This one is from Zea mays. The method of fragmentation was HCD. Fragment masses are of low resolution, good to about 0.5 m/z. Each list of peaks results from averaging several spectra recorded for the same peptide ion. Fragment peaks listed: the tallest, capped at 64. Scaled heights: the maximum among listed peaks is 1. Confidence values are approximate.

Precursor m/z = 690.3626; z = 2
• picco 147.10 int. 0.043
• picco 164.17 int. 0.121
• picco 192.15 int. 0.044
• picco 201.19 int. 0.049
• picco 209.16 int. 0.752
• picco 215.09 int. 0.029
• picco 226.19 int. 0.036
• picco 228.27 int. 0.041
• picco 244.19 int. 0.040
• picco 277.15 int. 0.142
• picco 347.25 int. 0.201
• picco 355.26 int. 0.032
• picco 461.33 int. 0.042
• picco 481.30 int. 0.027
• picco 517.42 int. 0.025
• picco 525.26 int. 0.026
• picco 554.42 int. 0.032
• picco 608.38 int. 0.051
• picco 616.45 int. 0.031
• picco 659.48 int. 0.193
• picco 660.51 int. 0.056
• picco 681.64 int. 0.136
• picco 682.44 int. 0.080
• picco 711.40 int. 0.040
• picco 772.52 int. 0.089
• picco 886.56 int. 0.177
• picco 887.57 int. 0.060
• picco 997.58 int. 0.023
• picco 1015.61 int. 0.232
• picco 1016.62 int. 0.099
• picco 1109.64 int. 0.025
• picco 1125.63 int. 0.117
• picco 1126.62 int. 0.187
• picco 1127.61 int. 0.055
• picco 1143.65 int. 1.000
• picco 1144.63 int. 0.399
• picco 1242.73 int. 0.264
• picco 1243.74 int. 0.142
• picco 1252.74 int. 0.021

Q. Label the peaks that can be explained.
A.
| m/z | ion |
|---|---|
| 659.48 | y6 |
| 772.52 | y7 +L |
| 886.56 | y8 +N |
| 1015.61 | y9 +E |
| 1143.65 | y10 +Q |
| 1242.73 | y11 +V |
| 608.38 | b5 |
| 997.58 | y9-H2O |
| 1125.63 | y10-H2O |
| 1126.62 | y10-NH3 |
| 347.25 | b3-H2O |
| 209.16 | a2 |
| 681.64 | precursor-H2O++ |
| 660.51 | y6 isotope |
| 887.57 | y8 isotope |
| 1016.62 | y9 isotope |
| 1127.61 | y10-NH3 isotope |
| 1144.63 | y10 isotope |
| 1243.74 | y11 isotope |

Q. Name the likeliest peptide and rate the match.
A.
1) HVQENLGALGWR	almost certain

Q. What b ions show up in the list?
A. b5.

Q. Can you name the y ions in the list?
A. y6, y7, y8, y9, y10 and y11.

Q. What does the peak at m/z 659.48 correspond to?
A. The ion y6 gives the peak at m/z 659.48; it corresponds to the last 6 residues (GALGWR), charge 1+.

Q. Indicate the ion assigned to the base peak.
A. The signal at m/z 1143.65 is annotated y10: the last 10 residues (QENLGALGWR), charge 1+.